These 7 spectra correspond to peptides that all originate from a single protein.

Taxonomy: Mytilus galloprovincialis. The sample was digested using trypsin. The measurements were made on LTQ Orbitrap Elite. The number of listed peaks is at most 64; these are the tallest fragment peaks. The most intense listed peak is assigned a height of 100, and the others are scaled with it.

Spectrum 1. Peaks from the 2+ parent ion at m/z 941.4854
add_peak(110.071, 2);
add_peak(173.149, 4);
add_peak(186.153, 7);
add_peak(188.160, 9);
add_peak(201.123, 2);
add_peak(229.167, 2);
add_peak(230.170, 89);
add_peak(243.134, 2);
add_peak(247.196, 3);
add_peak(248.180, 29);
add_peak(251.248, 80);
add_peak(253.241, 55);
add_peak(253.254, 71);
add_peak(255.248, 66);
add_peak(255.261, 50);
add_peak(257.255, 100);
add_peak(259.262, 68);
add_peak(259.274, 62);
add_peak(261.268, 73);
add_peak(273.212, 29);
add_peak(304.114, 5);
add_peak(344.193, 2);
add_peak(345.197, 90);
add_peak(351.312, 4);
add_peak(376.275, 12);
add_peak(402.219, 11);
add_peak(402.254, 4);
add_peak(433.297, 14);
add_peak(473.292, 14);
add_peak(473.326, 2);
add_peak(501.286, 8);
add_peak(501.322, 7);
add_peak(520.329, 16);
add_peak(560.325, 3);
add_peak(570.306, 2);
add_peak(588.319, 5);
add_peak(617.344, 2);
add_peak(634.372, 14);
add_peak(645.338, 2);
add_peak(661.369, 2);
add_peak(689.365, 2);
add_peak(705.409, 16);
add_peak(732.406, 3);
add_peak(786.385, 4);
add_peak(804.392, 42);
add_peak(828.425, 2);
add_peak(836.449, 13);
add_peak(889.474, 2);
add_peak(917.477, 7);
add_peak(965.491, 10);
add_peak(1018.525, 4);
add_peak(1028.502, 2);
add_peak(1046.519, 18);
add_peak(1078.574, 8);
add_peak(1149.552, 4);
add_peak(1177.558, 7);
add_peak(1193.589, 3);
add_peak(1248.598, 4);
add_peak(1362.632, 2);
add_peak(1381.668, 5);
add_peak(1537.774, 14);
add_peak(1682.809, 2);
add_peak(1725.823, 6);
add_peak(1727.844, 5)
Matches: {"(+229.16)-N(+0.98)GVSTDIEMANSGK(+229.16)": "99%"}
Matched peaks: 230.170: cleaved tag, 304.114: int STD, 345.197: b1, 376.275: y1, 402.219: b2, 433.297: y2, 473.292: a3, 501.286: b3, 520.329: y3, 560.325: a4, 570.306: b4-H2O, 588.319: b4, 617.344: y4-NH3, 634.372: y4, 661.369: a5, 689.365: b5, 705.409: y5, 786.385: b6-H2O, 804.392: b6, 836.449: y6, 917.477: b7, 965.491: y7, 1018.525: a8, 1028.502: b8-H2O, 1046.519: b8, 1078.574: y8, 1177.558: b9, 1248.598: b10, 1362.632: b11, 1537.774: y13

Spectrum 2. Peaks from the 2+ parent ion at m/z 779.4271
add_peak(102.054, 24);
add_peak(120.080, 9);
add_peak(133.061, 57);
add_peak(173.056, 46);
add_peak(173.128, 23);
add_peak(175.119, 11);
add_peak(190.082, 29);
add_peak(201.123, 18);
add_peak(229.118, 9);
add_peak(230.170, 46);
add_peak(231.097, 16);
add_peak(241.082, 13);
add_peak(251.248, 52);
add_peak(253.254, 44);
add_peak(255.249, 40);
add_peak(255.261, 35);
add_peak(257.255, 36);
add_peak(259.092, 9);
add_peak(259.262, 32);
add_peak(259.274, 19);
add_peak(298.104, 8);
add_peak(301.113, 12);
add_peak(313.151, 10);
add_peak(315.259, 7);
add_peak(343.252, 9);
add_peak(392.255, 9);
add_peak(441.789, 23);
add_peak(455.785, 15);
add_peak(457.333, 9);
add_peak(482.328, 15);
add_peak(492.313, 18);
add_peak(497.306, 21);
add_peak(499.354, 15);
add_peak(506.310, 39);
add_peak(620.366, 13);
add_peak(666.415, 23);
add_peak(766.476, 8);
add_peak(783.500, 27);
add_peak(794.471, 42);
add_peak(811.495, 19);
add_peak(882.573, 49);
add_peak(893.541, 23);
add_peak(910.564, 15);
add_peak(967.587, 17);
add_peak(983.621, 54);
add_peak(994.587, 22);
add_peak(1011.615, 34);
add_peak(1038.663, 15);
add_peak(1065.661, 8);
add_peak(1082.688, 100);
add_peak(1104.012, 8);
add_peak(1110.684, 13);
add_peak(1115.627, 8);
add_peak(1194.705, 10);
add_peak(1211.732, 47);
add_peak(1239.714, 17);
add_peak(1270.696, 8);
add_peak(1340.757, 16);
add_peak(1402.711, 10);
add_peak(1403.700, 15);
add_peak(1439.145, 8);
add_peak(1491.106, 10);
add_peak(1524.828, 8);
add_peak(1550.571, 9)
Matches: {"(+229.16)-IRPSQVTVEEGN": "99%"}
Matched peaks: 102.054: imm(E), 133.061: y1, 173.056: y2-NH3, 190.082: y2, 230.170: cleaved tag, 301.113: y3-H2O, 313.151: int PSQ, 315.259: a1, 343.252: b1, 455.785: b6^2+, 482.328: b2-NH3, 497.306: b7-H2O^2+, 499.354: b2, 506.310: b7^2+, 620.366: b9^2+, 666.415: b4-NH3, 783.500: a5, 794.471: b5-NH3, 811.495: b5, 882.573: a6, 893.541: b6-NH3, 910.564: b6, 983.621: a7, 994.587: b7-NH3, 1011.615: b7, 1082.688: a8, 1110.684: b8, 1211.732: a9, 1239.714: b9

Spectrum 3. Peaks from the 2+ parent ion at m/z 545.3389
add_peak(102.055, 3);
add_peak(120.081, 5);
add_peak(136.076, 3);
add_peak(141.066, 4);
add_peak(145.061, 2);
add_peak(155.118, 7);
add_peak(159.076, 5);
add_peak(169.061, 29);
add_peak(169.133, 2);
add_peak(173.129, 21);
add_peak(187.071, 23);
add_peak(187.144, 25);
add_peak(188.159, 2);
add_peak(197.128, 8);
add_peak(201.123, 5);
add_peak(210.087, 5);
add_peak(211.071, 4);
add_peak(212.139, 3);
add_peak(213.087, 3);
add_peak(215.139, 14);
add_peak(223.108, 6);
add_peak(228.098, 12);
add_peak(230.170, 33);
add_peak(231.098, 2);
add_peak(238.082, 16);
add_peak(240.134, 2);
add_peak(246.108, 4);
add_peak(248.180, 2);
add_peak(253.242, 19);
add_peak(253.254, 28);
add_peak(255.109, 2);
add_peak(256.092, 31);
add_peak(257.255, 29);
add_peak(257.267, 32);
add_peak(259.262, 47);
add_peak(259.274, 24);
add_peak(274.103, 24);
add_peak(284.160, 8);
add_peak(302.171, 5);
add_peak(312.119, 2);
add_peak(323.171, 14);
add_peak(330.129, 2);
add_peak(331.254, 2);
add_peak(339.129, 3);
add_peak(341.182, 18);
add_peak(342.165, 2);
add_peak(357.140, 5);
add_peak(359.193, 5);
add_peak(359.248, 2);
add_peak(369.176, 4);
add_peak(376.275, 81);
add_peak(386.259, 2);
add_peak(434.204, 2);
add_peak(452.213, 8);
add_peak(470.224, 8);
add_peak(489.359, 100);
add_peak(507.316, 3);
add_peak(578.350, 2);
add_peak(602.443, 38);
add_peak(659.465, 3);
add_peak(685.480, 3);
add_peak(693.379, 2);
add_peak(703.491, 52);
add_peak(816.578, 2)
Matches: {"EGSITIIK(+229.16)": "99%"}
Matched peaks: 102.055: a1, 145.061: int GS, 159.076: a2, 169.061: b2-H2O, 173.129: int SI-CO, 187.071: b2, 187.144: int IT-CO, 197.128: int IT-H2O, 201.123: int SI, 215.139: int IT, 230.170: cleaved tag, 246.108: a3, 256.092: b3-H2O, 274.103: b3, 284.160: int SIT-H2O, 302.171: int SIT, 359.193: int GSIT, 359.248: y1-NH3, 369.176: b4-H2O, 376.275: y1, 470.224: b5-H2O, 489.359: y2, 602.443: y3, 685.480: y4-H2O, 703.491: y4, 816.578: y5

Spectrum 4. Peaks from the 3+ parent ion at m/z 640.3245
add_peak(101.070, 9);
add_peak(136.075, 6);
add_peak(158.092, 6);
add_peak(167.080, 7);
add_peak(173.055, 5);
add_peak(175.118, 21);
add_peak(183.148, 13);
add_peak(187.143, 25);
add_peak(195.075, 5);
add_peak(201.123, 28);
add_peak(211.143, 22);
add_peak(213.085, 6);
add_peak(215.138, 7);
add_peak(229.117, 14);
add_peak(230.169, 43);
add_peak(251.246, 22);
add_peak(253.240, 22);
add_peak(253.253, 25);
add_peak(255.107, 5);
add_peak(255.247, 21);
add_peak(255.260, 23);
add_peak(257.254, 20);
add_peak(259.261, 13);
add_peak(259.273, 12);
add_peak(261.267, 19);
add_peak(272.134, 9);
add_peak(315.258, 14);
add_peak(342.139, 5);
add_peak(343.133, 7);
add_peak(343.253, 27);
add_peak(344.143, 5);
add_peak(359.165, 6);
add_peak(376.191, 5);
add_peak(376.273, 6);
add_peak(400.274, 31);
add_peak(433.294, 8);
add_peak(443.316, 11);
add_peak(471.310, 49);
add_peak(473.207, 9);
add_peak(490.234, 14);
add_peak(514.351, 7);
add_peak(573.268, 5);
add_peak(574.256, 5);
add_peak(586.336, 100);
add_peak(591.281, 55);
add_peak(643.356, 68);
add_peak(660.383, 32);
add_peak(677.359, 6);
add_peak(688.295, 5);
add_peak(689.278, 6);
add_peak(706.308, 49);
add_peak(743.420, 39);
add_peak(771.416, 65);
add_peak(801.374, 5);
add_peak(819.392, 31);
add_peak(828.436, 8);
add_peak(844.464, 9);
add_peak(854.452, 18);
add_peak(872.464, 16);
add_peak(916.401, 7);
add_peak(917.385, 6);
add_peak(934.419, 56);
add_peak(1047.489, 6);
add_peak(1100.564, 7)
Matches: {"(+229.16)-IGAN(+0.98)GQTIDIDTNSNR": "99%"}
Matched peaks: 101.070: imm(Q), 158.092: y1-NH3, 173.055: int N(+0.98)G, 175.118: y1, 187.143: int TI-CO, 201.123: int ID-CO, 215.138: int TI, 229.117: int ID, 230.169: cleaved tag, 272.134: y2-NH3, 315.258: a1, 343.253: b1, 344.143: int DID, 359.165: y3-NH3, 376.191: y3, 400.274: b2, 443.316: a3, 471.310: b3, 473.207: y4-NH3, 490.234: y4, 573.268: y5-H2O, 574.256: y5-NH3, 586.336: b4, 591.281: y5, 643.356: b5, 688.295: y6-H2O, 689.278: y6-NH3, 706.308: y6, 743.420: a6, 771.416: b6, 801.374: y7-H2O, 819.392: y7, 844.464: a7, 854.452: b7-H2O, 872.464: b7, 916.401: y8-H2O, 917.385: y8-NH3, 934.419: y8, 1100.564: b9

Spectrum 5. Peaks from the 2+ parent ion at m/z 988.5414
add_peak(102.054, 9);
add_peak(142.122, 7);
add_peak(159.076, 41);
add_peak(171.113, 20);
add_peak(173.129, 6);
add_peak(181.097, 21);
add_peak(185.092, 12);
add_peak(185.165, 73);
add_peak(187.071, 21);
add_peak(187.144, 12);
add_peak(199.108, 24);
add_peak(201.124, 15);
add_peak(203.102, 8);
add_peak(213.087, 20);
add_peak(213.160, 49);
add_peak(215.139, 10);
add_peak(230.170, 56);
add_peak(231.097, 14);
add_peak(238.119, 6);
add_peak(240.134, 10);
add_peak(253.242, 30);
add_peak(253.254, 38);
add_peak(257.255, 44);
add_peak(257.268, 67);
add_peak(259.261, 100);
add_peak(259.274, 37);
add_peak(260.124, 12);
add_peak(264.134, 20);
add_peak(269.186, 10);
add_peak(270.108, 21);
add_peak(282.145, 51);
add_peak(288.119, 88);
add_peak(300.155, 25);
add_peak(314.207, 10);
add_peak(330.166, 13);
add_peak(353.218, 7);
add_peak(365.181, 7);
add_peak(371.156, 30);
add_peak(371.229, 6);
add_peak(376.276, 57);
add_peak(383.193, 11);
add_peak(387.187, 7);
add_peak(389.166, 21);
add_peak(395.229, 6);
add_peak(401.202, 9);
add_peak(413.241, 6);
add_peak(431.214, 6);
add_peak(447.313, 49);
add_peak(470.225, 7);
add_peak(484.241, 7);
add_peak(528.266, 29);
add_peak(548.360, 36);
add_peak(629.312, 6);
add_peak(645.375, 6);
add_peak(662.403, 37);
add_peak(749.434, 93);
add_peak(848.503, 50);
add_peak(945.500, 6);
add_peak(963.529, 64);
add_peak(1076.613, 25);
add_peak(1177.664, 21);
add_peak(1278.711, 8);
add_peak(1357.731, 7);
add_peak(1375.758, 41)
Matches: {"IVTGETPTTIDVSNTAK(+229.16)": "99%"}
Matched peaks: 102.054: imm(E), 185.165: a2, 213.160: b2, 230.170: cleaved tag, 270.108: int TGE-H2O, 282.145: int TPT-H2O, 288.119: int TGE, 300.155: int TPT, 314.207: b3, 330.166: int TID, 353.218: b4-H2O, 371.229: b4, 376.276: y1, 387.187: int VTGE, 389.166: int TGET, 401.202: int TPTT, 413.241: int PTTI, 431.214: int TTID, 447.313: y2, 528.266: int PTTID, 548.360: y3, 645.375: y4-NH3, 662.403: y4, 749.434: y5, 848.503: y6, 963.529: y7, 1076.613: y8, 1177.664: y9, 1278.711: y10, 1375.758: y11

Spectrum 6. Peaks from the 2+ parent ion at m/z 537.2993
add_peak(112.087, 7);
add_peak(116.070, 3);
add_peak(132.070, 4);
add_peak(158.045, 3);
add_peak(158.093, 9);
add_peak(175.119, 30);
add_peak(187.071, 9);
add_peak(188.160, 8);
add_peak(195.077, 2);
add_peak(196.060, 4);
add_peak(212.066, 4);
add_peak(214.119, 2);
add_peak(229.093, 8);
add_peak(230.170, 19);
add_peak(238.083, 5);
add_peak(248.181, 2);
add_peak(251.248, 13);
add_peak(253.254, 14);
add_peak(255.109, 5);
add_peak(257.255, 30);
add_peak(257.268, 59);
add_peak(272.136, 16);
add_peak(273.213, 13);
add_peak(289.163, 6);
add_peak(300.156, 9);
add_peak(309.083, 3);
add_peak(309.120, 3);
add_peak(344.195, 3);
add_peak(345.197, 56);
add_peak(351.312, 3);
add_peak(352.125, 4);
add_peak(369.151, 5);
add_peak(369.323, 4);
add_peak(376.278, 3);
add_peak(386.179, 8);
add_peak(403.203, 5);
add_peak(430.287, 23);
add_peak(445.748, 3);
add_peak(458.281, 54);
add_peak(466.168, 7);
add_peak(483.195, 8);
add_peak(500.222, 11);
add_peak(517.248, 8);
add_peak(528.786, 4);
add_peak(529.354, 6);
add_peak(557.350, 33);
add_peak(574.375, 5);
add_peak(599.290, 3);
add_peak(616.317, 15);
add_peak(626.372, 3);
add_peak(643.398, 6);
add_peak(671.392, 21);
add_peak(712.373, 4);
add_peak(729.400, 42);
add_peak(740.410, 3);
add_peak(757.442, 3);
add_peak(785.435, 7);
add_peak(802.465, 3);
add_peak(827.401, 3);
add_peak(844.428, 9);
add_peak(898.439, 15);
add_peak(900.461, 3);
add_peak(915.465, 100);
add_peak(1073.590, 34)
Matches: {"(+229.16)-DIVNNNR": "99%"}
Matched peaks: 112.087: imm(R-NH3), 158.093: y1-NH3, 175.119: y1, 214.119: int VN, 229.093: int NN, 230.170: cleaved tag, 272.136: y2-NH3, 289.163: y2, 345.197: b1, 386.179: y3-NH3, 403.203: y3, 430.287: a2, 458.281: b2, 500.222: y4-NH3, 517.248: y4, 528.786: precursor-NH3^2+, 529.354: a3, 557.350: b3, 599.290: y5-NH3, 616.317: y5, 643.398: a4, 671.392: b4, 712.373: y6-NH3, 729.400: y6, 757.442: a5, 785.435: b5, 1073.590: precursor

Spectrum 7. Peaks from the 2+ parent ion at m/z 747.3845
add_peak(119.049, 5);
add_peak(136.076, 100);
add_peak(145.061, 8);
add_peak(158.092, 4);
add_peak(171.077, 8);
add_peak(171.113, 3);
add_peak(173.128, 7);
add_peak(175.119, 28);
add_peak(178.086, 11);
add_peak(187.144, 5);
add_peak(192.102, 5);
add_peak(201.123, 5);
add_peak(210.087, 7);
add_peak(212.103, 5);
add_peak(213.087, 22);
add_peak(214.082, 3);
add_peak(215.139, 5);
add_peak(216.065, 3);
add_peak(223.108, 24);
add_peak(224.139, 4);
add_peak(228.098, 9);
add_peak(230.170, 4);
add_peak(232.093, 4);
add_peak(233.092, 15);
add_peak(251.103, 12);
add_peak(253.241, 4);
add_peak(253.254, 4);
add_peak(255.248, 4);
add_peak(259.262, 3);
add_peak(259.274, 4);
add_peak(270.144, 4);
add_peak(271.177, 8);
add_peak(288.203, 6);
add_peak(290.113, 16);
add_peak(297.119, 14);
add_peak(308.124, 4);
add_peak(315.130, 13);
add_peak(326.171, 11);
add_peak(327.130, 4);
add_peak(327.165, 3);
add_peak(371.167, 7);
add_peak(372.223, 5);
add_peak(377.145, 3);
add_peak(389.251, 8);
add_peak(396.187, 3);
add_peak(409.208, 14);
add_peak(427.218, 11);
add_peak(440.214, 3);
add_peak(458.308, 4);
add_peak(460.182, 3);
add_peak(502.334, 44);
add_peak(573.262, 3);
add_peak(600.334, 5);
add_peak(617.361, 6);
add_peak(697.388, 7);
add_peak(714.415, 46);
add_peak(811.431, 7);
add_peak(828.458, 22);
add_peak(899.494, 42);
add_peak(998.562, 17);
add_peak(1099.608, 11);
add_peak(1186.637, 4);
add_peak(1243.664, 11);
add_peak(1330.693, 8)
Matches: {"YSGSTVANPDLTIR": "99%"}
Matched peaks: 136.076: imm(Y), 145.061: int SG, 158.092: y1-NH3, 171.113: int VA, 173.128: int TV-CO, 175.119: y1, 187.144: int LT-CO, 201.123: int TV, 212.103: int NP, 213.087: int PD, 214.082: int SGS-H2O, 215.139: int LT, 223.108: a2, 232.093: int SGS, 233.092: b2-H2O, 251.103: b2, 271.177: y2-NH3, 288.203: y2, 290.113: b3-H2O, 308.124: b3, 326.171: int PDL, 327.130: int NPD, 372.223: y3-NH3, 377.145: b4-H2O, 389.251: y3, 427.218: int PDLT, 440.214: int NPDL, 502.334: y4, 600.334: y5-NH3, 617.361: y5, 697.388: y6-NH3, 714.415: y6, 811.431: y7-NH3, 828.458: y7, 899.494: y8, 998.562: y9, 1099.608: y10, 1186.637: y11, 1243.664: y12, 1330.693: y13

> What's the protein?
Hemicentin (MGAL_10B047027, A0A8B6FU41).